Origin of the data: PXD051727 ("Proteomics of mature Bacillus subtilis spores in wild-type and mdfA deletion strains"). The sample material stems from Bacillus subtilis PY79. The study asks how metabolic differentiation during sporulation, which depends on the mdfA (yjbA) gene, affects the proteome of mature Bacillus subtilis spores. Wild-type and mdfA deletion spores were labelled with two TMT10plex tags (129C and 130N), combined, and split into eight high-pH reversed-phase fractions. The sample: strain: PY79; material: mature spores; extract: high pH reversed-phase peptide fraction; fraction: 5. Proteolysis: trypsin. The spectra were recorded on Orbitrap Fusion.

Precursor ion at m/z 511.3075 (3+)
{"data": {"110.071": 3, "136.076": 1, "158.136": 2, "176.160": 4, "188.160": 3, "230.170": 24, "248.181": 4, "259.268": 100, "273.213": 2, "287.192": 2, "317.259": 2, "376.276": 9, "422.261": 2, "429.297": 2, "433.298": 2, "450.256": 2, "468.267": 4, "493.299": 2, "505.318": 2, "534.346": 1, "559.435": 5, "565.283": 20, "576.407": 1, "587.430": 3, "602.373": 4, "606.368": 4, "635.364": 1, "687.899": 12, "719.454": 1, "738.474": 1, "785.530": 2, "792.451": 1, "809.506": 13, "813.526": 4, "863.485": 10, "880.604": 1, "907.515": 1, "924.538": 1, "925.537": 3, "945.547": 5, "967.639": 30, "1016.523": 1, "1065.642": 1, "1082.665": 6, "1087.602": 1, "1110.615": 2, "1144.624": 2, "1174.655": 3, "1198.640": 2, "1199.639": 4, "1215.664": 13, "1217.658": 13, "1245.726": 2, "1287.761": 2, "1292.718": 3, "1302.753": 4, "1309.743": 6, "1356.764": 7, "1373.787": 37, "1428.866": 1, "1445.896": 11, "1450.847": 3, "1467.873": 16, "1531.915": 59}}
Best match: [TMT6plex]-GYN[Deamidated]SFK[TMT6plex]K[TMT6plex]
P(correct): 99%
Not ruled out: none in contention
Modified residues: a TMT 6/10/11-plex tag on the N-terminus, deamidation on N3, a TMT 6/10/11-plex tag on K6 and a TMT 6/10/11-plex tag on K7 | Monoisotopic mass: 1530.9015 Da | Bond coverage: 5 of 6 | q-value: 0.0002 | Source protein: Small ribosomal subunit protein uS12 (rpsL, P21472) | Species: Bacillus subtilis | Measured neutral mass: 1530.901 Da
Ion assignments:
- 1531.915: parent
- 967.639: y4
- 230.170: cleaved tag
- 565.283: b3
- 376.276: y1
- 1082.665: y5
- 450.256: b2
- 422.261: a2
- 287.192: b1
- 1245.726: y6
- 880.604: y3
- 136.076: imm Y
- 1065.642: y5-NH3